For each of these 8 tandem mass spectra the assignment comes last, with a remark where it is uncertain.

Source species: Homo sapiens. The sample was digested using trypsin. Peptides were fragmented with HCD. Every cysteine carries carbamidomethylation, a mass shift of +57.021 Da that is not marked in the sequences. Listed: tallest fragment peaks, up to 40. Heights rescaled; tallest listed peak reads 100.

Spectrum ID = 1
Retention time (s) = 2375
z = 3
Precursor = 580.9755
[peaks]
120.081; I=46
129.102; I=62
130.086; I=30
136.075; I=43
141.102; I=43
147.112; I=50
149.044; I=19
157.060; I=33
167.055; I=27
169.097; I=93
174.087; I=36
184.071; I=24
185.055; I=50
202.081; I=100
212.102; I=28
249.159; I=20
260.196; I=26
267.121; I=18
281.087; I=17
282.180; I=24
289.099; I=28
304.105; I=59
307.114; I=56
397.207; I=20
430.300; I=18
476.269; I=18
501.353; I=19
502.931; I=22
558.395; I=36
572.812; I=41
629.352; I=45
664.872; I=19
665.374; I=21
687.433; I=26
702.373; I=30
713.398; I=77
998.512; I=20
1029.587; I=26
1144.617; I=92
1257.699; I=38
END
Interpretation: NSNPALN[+0.9840]DNLEKGLLK
Reliability: very likely
Monoisotopic mass: 1739.9054 Da
Fragment assignments: 129.10 y_1-H2O, 130.09 y_1-NH3, 141.10 internal-PA-CO, 147.11 y_1, 169.10 internal-PA, 174.09 a_2, 184.07 b_2-H2O, 185.06 b_2-NH3, 202.08 b_2, 212.10 internal-NP, 260.20 y_2, 282.18 internal-PAL, 397.21 internal-PALN[+0.9840], 430.30 y_4, 558.40 y_5, 572.81 y_10^2, 629.35 y_11^2, 664.87 y_12^2, 665.37 y_12^2+i, 687.43 y_6, 713.40 y_13^2, 1029.59 y_9, 1144.62 y_10, 1257.70 y_11

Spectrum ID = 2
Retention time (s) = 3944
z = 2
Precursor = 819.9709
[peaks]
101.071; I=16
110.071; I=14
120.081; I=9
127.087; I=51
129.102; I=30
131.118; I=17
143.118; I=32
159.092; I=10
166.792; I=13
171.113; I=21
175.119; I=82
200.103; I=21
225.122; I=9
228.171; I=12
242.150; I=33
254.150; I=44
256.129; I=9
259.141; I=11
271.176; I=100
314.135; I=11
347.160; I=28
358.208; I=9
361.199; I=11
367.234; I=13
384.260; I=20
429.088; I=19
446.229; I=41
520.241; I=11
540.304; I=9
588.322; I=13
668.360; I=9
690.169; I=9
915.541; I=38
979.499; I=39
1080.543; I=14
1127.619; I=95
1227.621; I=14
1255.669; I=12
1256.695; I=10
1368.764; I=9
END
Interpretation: [+43.0058]-VKIQPDTIIQVWR
Reliability: near certain
Monoisotopic mass: 1637.9253 Da
Fragment assignments: 101.07 Q immonium, 159.09 W immonium, 175.12 y_1, 242.15 internal-IQ, 254.15 b_2-NH3, 271.18 b_2, 314.14 internal-PDT, 361.20 y_2, 367.23 b_3-NH3, 384.26 b_3, 540.30 internal-PDTII, 588.32 y_4, 668.36 internal-PDTIIQ, 915.54 y_7, 1127.62 y_9, 1255.67 y_10, 1368.76 y_11

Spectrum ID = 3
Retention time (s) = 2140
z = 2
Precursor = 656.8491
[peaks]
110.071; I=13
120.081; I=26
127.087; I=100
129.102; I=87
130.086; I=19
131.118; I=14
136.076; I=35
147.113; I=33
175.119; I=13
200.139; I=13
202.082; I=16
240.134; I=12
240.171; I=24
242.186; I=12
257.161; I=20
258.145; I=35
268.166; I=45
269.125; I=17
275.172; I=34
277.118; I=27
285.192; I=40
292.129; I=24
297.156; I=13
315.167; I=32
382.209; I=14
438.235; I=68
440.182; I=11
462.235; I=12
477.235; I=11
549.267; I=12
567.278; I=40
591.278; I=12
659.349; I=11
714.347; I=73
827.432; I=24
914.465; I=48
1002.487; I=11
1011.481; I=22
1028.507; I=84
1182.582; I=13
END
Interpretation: [+43.0058]-LKNSLFEYQK
Reliability: near certain
Monoisotopic mass: 1311.6823 Da
Fragment assignments: 120.08 F immonium, 129.10 a_1, 130.09 y_1-NH3, 136.08 Y immonium, 147.11 y_1, 202.08 internal-NS, 257.16 y_2-H2O, 258.15 y_2-NH3, 268.17 b_2-NH3, 275.17 y_2, 277.12 internal-FE, 285.19 b_2, 292.13 internal-YQ, 297.16 internal-NSL-H2O, 315.17 internal-NSL, 382.21 b_3-NH3, 438.24 y_3, 440.18 internal-FEY, 462.24 internal-NSLF, 477.24 internal-SLFE, 549.27 y_4-H2O, 567.28 y_4, 714.35 y_5, 827.43 y_6, 914.47 y_7, 1011.48 y_8-NH3, 1028.51 y_8

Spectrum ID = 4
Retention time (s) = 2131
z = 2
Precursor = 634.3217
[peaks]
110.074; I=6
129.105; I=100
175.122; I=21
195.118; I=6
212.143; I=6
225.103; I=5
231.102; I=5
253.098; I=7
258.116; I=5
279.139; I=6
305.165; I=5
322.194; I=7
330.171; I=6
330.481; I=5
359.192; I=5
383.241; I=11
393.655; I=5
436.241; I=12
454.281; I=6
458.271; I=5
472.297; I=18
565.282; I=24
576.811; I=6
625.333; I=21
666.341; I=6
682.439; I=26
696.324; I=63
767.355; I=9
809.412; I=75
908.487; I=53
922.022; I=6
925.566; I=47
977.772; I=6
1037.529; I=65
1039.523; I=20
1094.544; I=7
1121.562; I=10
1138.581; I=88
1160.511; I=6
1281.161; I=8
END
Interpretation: unidentified

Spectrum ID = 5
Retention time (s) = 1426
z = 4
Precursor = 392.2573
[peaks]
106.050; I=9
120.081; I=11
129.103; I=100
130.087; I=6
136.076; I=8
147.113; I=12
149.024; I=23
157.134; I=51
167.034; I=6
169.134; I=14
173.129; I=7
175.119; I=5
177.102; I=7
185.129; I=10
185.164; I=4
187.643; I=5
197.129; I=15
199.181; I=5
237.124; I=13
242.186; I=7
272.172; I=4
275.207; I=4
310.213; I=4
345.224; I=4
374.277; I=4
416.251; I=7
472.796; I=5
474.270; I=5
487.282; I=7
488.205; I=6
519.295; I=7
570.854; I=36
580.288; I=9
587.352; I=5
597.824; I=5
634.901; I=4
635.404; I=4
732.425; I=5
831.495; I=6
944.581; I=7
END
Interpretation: AIIKPVIVDKDVKK
Reliability: near certain
Monoisotopic mass: 1564.9916 Da
Fragment assignments: 129.10 y_1-H2O, 130.09 y_1-NH3, 147.11 y_1, 157.13 a_2, 185.13 b_2, 187.64 y_3^2, 275.21 y_2, 310.21 internal-PVI, 374.28 y_3, 416.25 y_7^2, 472.80 y_8^2, 570.85 y_10^2, 634.90 y_11^2, 635.40 y_11^2+i, 732.43 y_6, 831.50 y_7, 944.58 y_8

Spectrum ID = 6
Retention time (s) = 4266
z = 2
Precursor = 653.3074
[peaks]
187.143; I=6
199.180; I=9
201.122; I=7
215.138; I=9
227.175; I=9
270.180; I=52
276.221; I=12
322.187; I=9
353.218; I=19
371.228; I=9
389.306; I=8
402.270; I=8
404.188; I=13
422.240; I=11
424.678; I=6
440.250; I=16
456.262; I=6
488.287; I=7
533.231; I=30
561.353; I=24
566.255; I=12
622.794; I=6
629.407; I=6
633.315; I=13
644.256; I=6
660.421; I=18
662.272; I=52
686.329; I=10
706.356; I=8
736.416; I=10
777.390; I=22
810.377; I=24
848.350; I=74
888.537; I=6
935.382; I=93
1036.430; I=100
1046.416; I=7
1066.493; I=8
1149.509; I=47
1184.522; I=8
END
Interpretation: [+43.0058]-ILTSWEENDR
Reliability: near certain
Monoisotopic mass: 1304.5997 Da
Fragment assignments: 187.14 internal-LT-CO, 215.14 internal-LT, 270.18 b_2, 353.22 b_3-H2O, 371.23 b_3, 404.19 y_3, 424.68 y_6^2, 440.25 b_4-H2O, 533.23 y_4, 566.26 y_9-H2O^2, 644.26 y_5-H2O, 662.27 y_5, 848.35 y_6, 935.38 y_7, 1036.43 y_8, 1149.51 y_9

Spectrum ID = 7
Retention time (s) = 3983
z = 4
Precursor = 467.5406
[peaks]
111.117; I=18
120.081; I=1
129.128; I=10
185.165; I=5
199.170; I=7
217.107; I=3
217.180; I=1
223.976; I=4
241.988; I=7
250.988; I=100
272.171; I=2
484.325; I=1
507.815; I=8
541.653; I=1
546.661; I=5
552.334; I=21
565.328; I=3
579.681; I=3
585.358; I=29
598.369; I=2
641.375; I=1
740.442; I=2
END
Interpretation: IVQRIKDFLRNLVPR
Reliability: near certain
Monoisotopic mass: 1866.1316 Da
Fragment assignments: 120.08 F immonium, 185.17 a_2, 272.17 y_2, 484.33 y_4, 507.82 y_8^2, 552.33 y_13^3, 565.33 y_9^2, 585.36 y_14^3, 598.37 y_5, 740.44 b_12-NH3^2

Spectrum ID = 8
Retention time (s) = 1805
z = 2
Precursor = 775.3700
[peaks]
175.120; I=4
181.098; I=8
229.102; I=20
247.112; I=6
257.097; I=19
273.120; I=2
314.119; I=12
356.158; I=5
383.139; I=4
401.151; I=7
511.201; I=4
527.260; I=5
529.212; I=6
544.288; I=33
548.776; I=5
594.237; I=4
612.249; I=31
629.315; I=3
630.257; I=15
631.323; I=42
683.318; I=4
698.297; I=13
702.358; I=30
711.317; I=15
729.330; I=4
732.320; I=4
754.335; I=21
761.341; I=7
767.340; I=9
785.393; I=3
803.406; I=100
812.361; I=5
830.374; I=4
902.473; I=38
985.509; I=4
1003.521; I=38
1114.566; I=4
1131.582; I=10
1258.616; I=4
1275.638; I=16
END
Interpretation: [+42.0106]-TMGSQTVTASPSNAR
Reliability: near certain
Monoisotopic mass: 1548.7202 Da
Fragment assignments: 175.12 y_1, 247.11 a_2, 257.10 b_2-H2O, 273.12 internal-GSQ, 314.12 b_3-H2O, 401.15 b_4-H2O, 527.26 y_5-NH3, 529.21 b_5-H2O, 544.29 y_5, 629.32 y_13-H2O^2, 630.26 b_6-H2O, 631.32 y_6, 702.36 y_7, 729.33 b_7-H2O, 785.39 y_8-H2O, 803.41 y_8, 830.37 b_8-H2O, 902.47 y_9, 985.51 y_10-H2O, 1003.52 y_10, 1114.57 y_11-NH3, 1131.58 y_11, 1258.62 y_13-NH3, 1275.64 y_13